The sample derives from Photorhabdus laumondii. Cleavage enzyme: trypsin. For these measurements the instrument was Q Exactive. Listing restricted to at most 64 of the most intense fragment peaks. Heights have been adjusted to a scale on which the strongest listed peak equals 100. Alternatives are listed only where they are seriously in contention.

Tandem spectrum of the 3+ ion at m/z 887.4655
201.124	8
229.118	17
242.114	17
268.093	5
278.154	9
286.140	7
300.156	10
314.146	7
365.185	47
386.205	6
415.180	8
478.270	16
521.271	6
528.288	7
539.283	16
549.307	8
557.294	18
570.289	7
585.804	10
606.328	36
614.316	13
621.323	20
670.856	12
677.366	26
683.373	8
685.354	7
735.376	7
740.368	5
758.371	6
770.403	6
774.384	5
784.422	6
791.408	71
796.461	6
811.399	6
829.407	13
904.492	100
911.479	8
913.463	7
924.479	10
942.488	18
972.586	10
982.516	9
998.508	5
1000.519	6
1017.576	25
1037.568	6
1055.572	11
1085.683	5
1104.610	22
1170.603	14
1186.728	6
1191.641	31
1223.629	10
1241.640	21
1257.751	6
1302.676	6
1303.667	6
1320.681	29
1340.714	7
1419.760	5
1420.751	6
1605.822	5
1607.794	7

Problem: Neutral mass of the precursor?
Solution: Taking the proton mass 1.00728 off the m/z and then multiplying by 3 gives 2659.375 Da.

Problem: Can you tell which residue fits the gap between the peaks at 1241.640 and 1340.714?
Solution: A residue mass of 99.068, that of valine (V), matches the observed gap of 99.074.

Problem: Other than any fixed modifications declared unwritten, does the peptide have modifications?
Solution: Negative.

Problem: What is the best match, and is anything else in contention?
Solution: ATSPSISNALIDAVESSILNAGAISMK (very high, 99%)

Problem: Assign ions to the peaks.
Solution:
| m/z | ion |
|---|---|
| 201.124 | SI internal |
| 229.118 | ID internal |
| 242.114 | b3-H2O |
| 278.154 | y2 |
| 286.140 | TSP internal |
| 300.156 | IDA internal |
| 314.146 | NAGA internal |
| 365.185 | y3 |
| 386.205 | ISNA internal |
| 415.180 | DAVE internal |
| 478.270 | y4 |
| 539.283 | b6-H2O |
| 549.307 | y5 |
| 557.294 | b6 |
| 570.289 | PSISNA internal |
| 606.328 | y6 |
| 677.366 | y7 |
| 758.371 | b8 |
| 774.384 | y8-NH3 |
| 791.408 | y8 |
| 811.399 | b9-H2O |
| 829.407 | b9 |
| 904.492 | y9 |
| 924.479 | b10-H2O |
| 942.488 | b10 |
| 1017.576 | y10 |
| 1037.568 | b11-H2O |
| 1055.572 | b11 |
| 1104.610 | y11 |
| 1170.603 | b12 |
| 1191.641 | y12 |
| 1223.629 | b13-H2O |
| 1241.640 | b13 |
| 1302.676 | y13-H2O |
| 1303.667 | y13-NH3 |
| 1320.681 | y13 |
| 1340.714 | b14 |
| 1419.760 | y14 |
| 1420.751 | y14 isotope |
| 1605.822 | y16 |

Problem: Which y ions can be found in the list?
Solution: y2, y3, y4, y5, y6, y7, y8, y9, y10, y11, y12, y13, y14 and y16.